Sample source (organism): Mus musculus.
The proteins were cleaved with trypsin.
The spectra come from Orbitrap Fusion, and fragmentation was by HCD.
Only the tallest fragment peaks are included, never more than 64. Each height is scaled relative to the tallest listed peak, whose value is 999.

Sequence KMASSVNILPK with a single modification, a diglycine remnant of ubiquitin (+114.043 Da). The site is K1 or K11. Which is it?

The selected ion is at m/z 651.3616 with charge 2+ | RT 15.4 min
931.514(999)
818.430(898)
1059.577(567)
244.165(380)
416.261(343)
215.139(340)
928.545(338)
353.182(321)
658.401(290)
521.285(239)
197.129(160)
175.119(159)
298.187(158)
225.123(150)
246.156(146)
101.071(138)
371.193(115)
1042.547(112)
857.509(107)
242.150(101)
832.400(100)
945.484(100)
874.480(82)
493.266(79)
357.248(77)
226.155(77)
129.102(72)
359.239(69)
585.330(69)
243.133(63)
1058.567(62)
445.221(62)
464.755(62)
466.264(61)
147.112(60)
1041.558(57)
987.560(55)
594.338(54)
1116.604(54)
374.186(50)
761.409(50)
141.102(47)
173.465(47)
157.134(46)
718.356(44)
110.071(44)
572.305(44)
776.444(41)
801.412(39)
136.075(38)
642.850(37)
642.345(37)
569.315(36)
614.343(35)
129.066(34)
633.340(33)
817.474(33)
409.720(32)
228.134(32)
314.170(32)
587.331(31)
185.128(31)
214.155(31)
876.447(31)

The peptide is K(gg)MASSVNILPK, with the modification on K1. Agreement with y2 at 244.165, y9 at 928.545 and y10 at 1059.577 is found for K1 but not for K11.

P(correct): 0.90
Fragment matches: y10 = 1059.58; y2 = 244.17; y9 = 928.55; y10-H2O++ = 521.29; y10-NH3 = 1042.55; y8 = 857.51; b7 = 832.40; b8 = 945.48; y3 = 357.25; y2-H2O = 226.16; y1-H2O = 129.10; b9 = 1058.57; b3 = 445.22; y1 = 147.11; b2 = 374.19; b6 = 718.36; prec-NH3++ = 642.85; b10-H2O++ = 569.32